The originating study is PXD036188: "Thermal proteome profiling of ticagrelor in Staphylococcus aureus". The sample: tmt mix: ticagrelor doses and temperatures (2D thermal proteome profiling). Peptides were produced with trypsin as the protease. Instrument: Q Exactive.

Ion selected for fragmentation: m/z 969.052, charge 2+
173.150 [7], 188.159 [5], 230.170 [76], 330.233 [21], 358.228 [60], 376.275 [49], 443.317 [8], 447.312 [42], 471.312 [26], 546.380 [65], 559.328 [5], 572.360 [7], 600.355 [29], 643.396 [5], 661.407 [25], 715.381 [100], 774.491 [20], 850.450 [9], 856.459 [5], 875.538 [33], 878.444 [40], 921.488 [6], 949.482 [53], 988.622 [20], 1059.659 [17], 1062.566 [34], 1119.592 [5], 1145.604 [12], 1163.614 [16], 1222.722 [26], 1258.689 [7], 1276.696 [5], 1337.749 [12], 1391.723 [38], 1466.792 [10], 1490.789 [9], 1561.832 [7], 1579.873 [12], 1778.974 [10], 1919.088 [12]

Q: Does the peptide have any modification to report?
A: Yes: a TMT 6/10/11-plex tag on the N-terminus and a TMT 6/10/11-plex tag on K13.

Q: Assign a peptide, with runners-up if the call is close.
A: [TMT6plex]-QLEDYALTLDVAK[TMT6plex]
Assignment confidence: 99%

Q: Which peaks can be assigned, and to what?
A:
whole tag: 230.170
a1: 330.233
b1: 358.228
y1: 376.275
a2: 443.317
y2: 447.312
b2: 471.312
y3: 546.380
a3: 572.360
b3: 600.355
y4-H2O: 643.396
y4: 661.407
b4: 715.381
y5: 774.491
a5: 850.450
y6: 875.538
b5: 878.444
a6: 921.488
b6: 949.482
y7: 988.622
y8: 1059.659
b7: 1062.566
b8-H2O: 1145.604
b8: 1163.614
y9: 1222.722
b9-H2O: 1258.689
b9: 1276.696
y10: 1337.749
b10: 1391.723
y11: 1466.792
b11: 1490.789
b12: 1561.832
y12: 1579.873

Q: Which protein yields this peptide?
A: Putative phage anti-repressor protein (NCTC10702_03190, A0A380EMJ2), residues 227 to 239; it is shared, with other genes numbering 13.

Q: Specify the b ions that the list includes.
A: b1, b2, b3, b4, b5, b6, b7, b8, b9, b10, b11 and b12.